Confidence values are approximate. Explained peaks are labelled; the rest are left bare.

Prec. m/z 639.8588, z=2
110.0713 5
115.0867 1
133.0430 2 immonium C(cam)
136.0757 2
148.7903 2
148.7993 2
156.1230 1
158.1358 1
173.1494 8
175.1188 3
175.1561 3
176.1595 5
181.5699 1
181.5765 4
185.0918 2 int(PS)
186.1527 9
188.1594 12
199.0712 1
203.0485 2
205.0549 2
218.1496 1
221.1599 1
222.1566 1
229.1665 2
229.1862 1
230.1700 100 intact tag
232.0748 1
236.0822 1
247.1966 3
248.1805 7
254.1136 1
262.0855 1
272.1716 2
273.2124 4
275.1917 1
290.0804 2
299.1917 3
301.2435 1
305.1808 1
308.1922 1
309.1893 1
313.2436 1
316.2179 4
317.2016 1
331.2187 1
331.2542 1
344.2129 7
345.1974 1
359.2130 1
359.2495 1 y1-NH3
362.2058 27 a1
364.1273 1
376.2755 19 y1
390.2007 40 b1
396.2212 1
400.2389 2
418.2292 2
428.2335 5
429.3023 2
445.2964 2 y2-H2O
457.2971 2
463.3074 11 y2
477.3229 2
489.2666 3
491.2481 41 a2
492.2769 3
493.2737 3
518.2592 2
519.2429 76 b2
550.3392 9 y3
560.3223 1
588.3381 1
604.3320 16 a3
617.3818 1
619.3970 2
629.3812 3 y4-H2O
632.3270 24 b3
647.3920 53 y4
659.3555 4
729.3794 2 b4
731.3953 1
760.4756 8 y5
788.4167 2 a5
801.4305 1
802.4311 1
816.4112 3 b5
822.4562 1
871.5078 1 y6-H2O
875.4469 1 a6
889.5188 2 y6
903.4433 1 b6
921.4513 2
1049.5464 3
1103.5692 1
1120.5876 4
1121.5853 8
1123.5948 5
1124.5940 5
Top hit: [TMT6plex]-C[Carbamidomethyl]ELPSSK[TMT6plex] (0.99)
Chemical formula: C49[13C]8H97N11[15N]2O17S
Precursor mass error: -1.9 ppm
Backbone bonds with an ion: 6 of 6
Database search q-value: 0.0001
Neutral mass: 1277.703 Da
Residues whose order the peaks leave open: none

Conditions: The origin of the sample is Mus musculus. Sample conditions: strain: C57BL/6J background; material: hippocampus; time: postnatal day 20; extract: total proteome (phospho-enrichment flow-through), high-pH reversed-phase fraction; tmt mix: 5 control and 5 Ndr1/2 double knockout hippocampi; fraction: high-pH fraction 4. The peptides result from digestion with trypsin. Which instrument and fragmentation? Orbitrap Eclipse and HCD.